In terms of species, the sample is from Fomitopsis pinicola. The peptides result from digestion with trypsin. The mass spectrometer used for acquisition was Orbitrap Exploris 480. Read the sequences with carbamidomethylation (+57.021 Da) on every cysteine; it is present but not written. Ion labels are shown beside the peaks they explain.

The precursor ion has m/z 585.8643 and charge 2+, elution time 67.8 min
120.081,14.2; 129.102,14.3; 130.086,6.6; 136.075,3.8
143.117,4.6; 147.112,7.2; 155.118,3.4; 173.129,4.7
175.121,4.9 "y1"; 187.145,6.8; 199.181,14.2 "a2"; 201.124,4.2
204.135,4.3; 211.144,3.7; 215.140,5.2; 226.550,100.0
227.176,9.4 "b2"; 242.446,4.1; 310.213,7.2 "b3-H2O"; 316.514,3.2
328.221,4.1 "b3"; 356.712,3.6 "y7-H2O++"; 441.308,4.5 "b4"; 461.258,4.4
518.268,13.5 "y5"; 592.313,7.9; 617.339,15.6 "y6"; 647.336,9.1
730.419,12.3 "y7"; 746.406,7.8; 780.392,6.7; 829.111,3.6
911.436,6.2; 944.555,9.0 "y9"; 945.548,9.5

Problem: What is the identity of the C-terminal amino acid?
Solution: Arginine, R.

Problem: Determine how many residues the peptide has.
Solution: The peptide has 11 residues.

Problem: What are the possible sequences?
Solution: LLTLLVGATNR (0.99)

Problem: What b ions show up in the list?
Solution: b2, b3 and b4.